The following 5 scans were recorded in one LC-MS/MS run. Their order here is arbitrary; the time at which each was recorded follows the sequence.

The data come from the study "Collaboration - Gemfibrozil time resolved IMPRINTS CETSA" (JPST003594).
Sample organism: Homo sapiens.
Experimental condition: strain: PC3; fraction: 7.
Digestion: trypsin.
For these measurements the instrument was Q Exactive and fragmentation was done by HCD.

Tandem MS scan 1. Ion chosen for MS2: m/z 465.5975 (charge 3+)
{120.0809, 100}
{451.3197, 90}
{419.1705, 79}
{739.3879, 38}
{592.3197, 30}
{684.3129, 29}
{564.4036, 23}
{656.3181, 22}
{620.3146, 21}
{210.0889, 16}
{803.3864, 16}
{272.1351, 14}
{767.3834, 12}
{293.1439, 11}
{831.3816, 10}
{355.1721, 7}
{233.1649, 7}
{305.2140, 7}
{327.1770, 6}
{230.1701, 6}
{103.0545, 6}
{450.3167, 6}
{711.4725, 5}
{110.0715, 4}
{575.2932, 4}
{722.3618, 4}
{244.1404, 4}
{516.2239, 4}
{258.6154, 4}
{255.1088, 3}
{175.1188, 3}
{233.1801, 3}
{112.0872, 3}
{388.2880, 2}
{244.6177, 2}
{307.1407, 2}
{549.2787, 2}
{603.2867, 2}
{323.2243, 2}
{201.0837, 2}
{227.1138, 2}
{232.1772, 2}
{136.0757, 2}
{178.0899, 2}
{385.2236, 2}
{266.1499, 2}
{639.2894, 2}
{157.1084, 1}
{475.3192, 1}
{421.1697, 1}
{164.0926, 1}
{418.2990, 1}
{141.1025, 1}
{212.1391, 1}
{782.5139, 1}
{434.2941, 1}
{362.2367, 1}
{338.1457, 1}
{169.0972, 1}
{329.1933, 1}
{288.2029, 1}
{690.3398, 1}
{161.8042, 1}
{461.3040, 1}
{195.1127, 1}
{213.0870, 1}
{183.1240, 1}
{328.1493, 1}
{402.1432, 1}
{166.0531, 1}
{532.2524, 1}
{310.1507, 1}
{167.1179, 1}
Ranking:
#1 RDM(ox)PPAFIK(tmtpro)	99%
Explained peaks: 120.0809 Imm-F | 451.3197 y1 | 419.1705 b3 | 684.3129 b6 | 564.4036 y2 | 656.3181 a6 | 620.3146 b6-CH4SO | 210.0889 b3++ | 803.3864 a7 | 272.1351 b2 | 767.3834 b7-CH4SO | 831.3816 b7 | 355.1721 b3-CH4SO | 305.2140 tag ion | 711.4725 y3 | 244.1404 a2 | 516.2239 b4 | 258.6154 b4++ | 255.1088 b2-NH3 | 112.0872 Imm-R-NH3 | 307.1407 b5++ | 549.2787 b5-CH4SO | 201.0837 b3-H2O++ | 266.1499 internal PPA | 141.1025 internal PA-CO | 782.5139 y4 | 434.2941 y1-NH3 | 169.0972 internal PA | 195.1127 internal PP | 402.1432 b3-NH3 | 167.1179 internal PP-CO
Retention time: 36.0 min

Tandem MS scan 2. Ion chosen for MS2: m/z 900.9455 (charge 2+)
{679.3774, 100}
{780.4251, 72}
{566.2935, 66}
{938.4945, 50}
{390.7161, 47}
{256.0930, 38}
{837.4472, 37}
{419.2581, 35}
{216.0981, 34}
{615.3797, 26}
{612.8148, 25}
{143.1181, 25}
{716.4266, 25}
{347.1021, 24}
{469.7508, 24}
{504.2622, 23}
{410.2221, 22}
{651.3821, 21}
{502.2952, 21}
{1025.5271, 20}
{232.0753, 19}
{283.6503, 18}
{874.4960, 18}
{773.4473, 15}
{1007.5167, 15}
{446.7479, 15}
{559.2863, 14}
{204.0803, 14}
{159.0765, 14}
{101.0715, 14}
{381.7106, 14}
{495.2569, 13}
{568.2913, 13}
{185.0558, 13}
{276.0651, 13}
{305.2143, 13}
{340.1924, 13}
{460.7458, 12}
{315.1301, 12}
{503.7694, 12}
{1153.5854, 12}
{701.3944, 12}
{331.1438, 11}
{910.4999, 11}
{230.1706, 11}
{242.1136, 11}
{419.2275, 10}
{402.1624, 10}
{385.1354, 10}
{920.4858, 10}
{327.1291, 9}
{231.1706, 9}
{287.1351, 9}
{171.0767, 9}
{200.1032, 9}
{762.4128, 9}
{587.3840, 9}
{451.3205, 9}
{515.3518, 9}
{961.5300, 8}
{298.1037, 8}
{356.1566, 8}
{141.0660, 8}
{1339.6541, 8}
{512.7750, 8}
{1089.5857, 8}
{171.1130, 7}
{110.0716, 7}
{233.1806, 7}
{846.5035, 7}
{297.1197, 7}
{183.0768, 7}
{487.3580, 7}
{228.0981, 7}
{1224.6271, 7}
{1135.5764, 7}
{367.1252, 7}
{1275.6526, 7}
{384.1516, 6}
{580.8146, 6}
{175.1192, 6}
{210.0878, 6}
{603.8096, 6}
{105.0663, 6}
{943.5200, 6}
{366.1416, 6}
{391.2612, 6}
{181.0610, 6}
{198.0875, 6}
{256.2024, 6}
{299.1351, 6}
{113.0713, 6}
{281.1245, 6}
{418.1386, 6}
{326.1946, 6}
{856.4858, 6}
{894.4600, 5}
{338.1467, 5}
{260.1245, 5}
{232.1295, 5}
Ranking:
#1 (tmtpro)-NM(ox)ITGTSQADC(cam)AVL	99%
Explained peaks: 679.3774 b3 | 780.4251 b4 | 566.2935 b2 | 938.4945 b6 | 837.4472 b5 | 419.2581 b1 | 615.3797 b3-CH4SO | 716.4266 b4-CH4SO | 347.1021 internal ADC(cam) | 651.3821 a3 | 502.2952 b2-CH4SO | 1025.5271 b7 | 874.4960 b6-CH4SO | 773.4473 b5-CH4SO | 1007.5167 b7-H2O | 101.0715 Imm-Q | 305.2143 tag ion | 315.1301 internal QAD | 1153.5854 b8 | 331.1438 internal C(cam)AV | 910.4999 a6 | 242.1136 internal TGT-H2O | 402.1624 internal SQAD | 920.4858 b6-H2O | 231.1706 y2 | 287.1351 internal SQA | 762.4128 b4-H2O | 961.5300 b7-CH4SO | 1339.6541 b10 | 1089.5857 b8-CH4SO | 1224.6271 b9 | 1135.5764 b8-H2O | 1275.6526 b10-CH4SO | 391.2612 a1 | 418.1386 internal ADC(cam)A | 260.1245 internal TGT
Retention time: 53.1 min

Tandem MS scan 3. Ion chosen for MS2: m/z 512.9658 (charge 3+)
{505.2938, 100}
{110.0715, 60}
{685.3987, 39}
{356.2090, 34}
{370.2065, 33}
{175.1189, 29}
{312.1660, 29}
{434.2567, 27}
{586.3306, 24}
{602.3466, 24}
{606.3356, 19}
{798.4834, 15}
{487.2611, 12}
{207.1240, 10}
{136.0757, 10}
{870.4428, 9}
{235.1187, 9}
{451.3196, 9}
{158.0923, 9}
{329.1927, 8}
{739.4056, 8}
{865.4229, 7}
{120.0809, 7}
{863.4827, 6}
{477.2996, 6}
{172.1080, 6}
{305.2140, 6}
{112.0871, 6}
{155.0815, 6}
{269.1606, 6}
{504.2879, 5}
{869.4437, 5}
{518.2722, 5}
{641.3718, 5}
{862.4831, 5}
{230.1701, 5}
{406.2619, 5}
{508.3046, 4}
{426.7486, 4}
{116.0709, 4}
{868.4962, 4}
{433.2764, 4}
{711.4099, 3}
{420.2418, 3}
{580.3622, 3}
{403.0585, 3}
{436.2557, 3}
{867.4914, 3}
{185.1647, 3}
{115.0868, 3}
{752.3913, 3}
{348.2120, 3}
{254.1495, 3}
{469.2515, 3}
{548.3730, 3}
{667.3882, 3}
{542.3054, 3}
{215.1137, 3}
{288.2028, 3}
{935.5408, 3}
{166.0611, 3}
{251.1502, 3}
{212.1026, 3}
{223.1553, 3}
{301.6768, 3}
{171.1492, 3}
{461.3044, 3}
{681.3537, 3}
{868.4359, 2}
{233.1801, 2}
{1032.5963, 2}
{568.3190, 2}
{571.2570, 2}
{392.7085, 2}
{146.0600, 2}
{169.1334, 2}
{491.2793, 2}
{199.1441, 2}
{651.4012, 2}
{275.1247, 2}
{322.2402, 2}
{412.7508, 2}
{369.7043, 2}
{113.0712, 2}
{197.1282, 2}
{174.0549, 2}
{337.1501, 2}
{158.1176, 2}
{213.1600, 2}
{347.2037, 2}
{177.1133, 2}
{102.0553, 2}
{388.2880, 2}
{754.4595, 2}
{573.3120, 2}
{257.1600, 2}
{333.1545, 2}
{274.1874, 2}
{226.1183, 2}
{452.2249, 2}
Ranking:
#1 (tmtpro)-EAPHIVVGTPGR	99%
Explained peaks: 505.2938 b2 | 110.0715 Imm-H | 685.3987 y7 | 370.2065 b4++ | 175.1189 y1 | 312.1660 y3-NH3 | 434.2567 b1 | 586.3306 y6 | 602.3466 b3 | 798.4834 y8 | 487.2611 y5 | 207.1240 internal PH-CO | 235.1187 internal PH | 158.0923 y1-NH3 | 329.1927 y3 | 739.4056 b4 | 477.2996 a2 | 305.2140 tag ion | 112.0871 Imm-R-NH3 | 155.0815 internal PG | 406.2619 a1 | 426.7486 b5++ | 711.4099 a4 | 185.1647 internal IV-CO | 469.2515 y5-H2O | 667.3882 y7-H2O | 215.1137 y2-NH3 | 935.5408 y9 | 251.1502 internal HI | 223.1553 internal HI-CO | 171.1492 internal VV-CO | 1032.5963 y10 | 568.3190 y6-H2O | 199.1441 internal VV | 213.1600 internal IV | 102.0553 Imm-E
Retention time: 36.4 min

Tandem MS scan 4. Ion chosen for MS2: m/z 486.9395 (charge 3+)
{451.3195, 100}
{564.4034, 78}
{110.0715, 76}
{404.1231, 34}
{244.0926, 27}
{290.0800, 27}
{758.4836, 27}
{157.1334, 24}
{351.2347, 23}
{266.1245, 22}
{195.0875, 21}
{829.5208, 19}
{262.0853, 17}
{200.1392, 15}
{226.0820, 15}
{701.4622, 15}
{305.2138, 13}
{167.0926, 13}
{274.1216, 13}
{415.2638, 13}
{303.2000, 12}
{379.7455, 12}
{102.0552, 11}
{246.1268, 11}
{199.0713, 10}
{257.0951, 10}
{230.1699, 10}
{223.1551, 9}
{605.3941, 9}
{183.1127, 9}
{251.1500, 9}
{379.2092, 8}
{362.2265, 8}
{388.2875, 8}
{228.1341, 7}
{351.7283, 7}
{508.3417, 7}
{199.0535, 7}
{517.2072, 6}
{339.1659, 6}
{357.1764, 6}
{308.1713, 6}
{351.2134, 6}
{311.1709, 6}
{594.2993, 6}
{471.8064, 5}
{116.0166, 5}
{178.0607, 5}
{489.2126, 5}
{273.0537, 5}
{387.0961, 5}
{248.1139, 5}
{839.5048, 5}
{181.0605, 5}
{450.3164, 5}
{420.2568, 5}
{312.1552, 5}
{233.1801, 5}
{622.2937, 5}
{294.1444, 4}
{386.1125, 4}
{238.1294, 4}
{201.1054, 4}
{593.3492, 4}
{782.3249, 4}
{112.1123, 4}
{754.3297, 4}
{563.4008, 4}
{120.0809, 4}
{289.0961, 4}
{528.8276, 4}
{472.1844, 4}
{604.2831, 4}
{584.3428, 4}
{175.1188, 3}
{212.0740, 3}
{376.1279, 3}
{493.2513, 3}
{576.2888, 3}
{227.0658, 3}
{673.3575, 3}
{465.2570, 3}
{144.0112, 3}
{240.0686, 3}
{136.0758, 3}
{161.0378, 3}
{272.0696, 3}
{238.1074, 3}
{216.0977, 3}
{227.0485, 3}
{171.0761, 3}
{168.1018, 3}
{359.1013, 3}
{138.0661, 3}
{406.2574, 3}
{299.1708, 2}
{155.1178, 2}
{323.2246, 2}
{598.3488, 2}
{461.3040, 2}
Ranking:
#1 LC(cam)ENIAGHLK(tmtpro)	99%
Explained peaks: 451.3195 y1 | 564.4034 y2 | 110.0715 Imm-H | 404.1231 internal C(cam)EN | 244.0926 internal EN | 290.0800 internal C(cam)E | 758.4836 y4 | 351.2347 y3++ | 266.1245 internal AGH | 195.0875 internal GH | 829.5208 y5 | 262.0853 internal C(cam)E-CO | 200.1392 internal NI-CO | 226.0820 internal EN-H2O | 701.4622 y3 | 305.2138 tag ion | 167.0926 internal GH-CO | 274.1216 b2 | 415.2638 y5++ | 379.7455 y4++ | 102.0552 Imm-E | 246.1268 a2 | 223.1551 internal HL-CO | 251.1500 internal HL | 379.2092 internal IAGH | 228.1341 internal NI | 517.2072 b4 | 339.1659 internal ENI-H2O | 357.1764 internal ENI | 308.1713 internal GHL | 471.8064 y6++ | 489.2126 a4 | 386.1125 internal C(cam)EN-H2O | 593.3492 y8++ | 528.8276 y7++ | 584.3428 y8-H2O++ | 673.3575 y9++ | 272.0696 internal C(cam)E-H2O | 216.0977 internal EN-CO | 299.1708 internal NIA
Retention time: 35.0 min

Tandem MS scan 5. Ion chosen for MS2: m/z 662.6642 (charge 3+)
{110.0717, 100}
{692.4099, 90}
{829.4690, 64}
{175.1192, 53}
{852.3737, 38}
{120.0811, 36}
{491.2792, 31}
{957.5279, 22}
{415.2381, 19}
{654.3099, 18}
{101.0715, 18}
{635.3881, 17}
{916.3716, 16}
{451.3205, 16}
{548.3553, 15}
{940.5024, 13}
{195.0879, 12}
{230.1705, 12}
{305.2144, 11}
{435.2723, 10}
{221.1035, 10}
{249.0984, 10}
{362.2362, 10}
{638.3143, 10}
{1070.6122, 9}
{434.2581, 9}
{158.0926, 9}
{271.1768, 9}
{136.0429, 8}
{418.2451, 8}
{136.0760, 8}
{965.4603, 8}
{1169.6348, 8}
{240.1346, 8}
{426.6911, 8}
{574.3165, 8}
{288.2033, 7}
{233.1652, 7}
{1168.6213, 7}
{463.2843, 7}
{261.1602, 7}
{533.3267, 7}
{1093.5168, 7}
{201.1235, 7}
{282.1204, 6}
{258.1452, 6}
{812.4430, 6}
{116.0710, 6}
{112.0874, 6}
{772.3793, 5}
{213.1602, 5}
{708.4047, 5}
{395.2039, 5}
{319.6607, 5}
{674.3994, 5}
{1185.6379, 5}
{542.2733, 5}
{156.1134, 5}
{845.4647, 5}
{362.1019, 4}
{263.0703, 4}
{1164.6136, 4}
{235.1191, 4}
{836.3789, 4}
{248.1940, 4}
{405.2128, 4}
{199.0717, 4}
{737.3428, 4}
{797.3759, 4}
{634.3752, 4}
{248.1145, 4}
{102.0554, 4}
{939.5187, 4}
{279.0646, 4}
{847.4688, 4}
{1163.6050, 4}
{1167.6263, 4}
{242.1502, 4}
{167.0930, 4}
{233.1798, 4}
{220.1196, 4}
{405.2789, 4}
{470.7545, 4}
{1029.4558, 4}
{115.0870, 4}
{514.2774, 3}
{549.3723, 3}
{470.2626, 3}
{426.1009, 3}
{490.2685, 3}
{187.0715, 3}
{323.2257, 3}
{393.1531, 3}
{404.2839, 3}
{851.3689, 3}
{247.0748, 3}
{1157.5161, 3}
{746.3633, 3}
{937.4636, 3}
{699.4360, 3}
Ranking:
#1 (tmtpro)-GEM(diox)M(ox)DLQHGSLFLR	90%
Explained peaks: 110.0717 Imm-H | 692.4099 y6 | 829.4690 y7 | 175.1192 y1 | 852.3737 b5-CH4SO | 120.0811 Imm-F | 491.2792 b2 | 957.5279 y8 | 415.2381 y7++ | 654.3099 b3 | 101.0715 Imm-Q | 635.3881 y5 | 916.3716 b5 | 548.3553 y4 | 940.5024 y8-NH3 | 195.0879 internal HG | 305.2144 tag ion | 435.2723 y3 | 362.2362 b1 | 1070.6122 y9 | 158.0926 y1-NH3 | 271.1768 y2-NH3 | 418.2451 y3-NH3 | 965.4603 b6-CH4SO | 1169.6348 y10-NH3 iso1 | 240.1346 internal GSL-H2O | 288.2033 y2 | 233.1652 internal LF-CO | 1168.6213 y10-NH3 | 463.2843 a2 | 261.1602 internal LF | 1093.5168 b7-CH4SO | 201.1235 internal SL | 282.1204 internal HGS | 258.1452 internal GSL | 812.4430 y7-NH3 | 112.0874 Imm-R-NH3 | 395.2039 internal HGSL | 674.3994 y6-H2O | 1185.6379 y10 | 263.0703 internal M(ox)D | 405.2128 internal GSLF | 737.3428 b4-CH4SO | 102.0554 Imm-E | 939.5187 y8-H2O | 1167.6263 y10-H2O | 242.1502 internal LQ | 167.0930 internal HG-CO | 470.7545 y8-NH3++ | 1029.4558 b6 | 470.2626 y8-H2O++ | 426.1009 internal M(diox)M(ox)D | 1157.5161 b7
Retention time: 44.4 min